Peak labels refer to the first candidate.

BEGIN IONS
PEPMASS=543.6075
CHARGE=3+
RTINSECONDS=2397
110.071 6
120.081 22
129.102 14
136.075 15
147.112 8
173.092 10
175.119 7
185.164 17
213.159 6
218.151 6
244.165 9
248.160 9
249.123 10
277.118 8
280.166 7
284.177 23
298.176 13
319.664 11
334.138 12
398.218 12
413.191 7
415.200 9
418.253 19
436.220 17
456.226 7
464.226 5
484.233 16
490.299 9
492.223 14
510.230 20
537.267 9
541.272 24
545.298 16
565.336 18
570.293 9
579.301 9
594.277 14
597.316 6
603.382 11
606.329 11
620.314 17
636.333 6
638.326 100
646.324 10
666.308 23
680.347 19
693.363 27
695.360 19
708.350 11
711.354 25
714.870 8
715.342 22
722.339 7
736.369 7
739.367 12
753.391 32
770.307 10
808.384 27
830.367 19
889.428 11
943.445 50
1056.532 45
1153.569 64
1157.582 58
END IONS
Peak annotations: 147.112 (y1), 248.160 (y2), 436.220 (y4), 606.329 (y6), 693.363 (y7), 830.367 (y8), 943.445 (y9), 1056.532 (y10), 1157.582 (y11), 579.301 (y11^2+), 714.870 (y14^2+), 129.102 (y1-H2O), 570.293 (y11-H2O^2+), 173.092 (a2)
Likeliest peptide: AEGTLTLIDSGIGMTK and a sodium ion in place of a proton (+21.982 Da), position not fixed by the fragments
Probability: 90%
Alternative assignments: none found

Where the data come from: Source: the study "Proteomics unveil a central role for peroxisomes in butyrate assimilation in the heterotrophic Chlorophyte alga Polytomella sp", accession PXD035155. The sample originates from Polytomella sp. SAG 198.80. Sample conditions: strain: SAG 198.80; material: cells; medium: HBP medium with butyrate (1 gC/L); time: exponential growth phase. Proteins were cut into peptides with trypsin. Instrument | Q Exactive HF.